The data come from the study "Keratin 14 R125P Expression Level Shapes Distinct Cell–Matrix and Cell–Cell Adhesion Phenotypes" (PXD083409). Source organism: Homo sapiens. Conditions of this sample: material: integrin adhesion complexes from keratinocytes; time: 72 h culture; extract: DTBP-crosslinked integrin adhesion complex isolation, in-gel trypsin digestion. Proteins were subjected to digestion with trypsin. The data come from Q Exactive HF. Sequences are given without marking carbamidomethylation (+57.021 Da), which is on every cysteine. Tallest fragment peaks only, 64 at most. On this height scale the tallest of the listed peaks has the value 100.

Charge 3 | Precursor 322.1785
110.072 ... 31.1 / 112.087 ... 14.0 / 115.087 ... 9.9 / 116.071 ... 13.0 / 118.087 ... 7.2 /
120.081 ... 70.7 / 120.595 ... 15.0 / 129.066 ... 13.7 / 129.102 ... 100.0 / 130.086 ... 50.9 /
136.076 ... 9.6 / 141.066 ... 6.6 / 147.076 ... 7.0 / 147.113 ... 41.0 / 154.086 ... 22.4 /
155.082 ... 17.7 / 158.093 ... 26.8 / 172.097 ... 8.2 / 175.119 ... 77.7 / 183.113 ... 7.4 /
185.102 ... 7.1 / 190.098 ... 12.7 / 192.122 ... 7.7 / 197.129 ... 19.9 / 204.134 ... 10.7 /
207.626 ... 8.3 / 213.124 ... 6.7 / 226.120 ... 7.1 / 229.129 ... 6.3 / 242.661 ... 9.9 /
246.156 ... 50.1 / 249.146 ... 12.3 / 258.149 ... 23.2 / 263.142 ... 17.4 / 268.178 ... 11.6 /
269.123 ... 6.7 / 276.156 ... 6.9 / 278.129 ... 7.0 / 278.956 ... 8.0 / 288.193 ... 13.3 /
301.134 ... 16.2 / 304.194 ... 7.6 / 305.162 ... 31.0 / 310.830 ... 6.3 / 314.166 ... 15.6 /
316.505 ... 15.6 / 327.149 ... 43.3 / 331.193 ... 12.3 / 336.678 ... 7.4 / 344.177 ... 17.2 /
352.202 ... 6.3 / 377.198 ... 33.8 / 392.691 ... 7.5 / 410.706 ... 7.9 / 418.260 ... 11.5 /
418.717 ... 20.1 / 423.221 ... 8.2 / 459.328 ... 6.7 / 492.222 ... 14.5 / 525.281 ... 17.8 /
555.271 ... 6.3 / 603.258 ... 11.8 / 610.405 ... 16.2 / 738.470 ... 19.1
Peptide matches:
* KREQFEK	secure
Molecular formula: C42H69N13O13
Mass error: -0.1 ppm
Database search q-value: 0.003
Organism: Homo sapiens
Fragment ions: 112.087: R-NH3 immonium; 120.081: F immonium; 129.102: y(1)-H2O; 130.086: y(1)-NH3; 147.113: y(1); 207.626: b(3)²⁺; 263.142: b(4)-NH3²⁺; 268.178: b(2)-NH3; 276.156: y(2); 316.505: prec-NH3³⁺; 336.678: b(5)-NH3²⁺; 418.717: y(6)²⁺; 423.221: y(3); 525.281: b(4)-NH3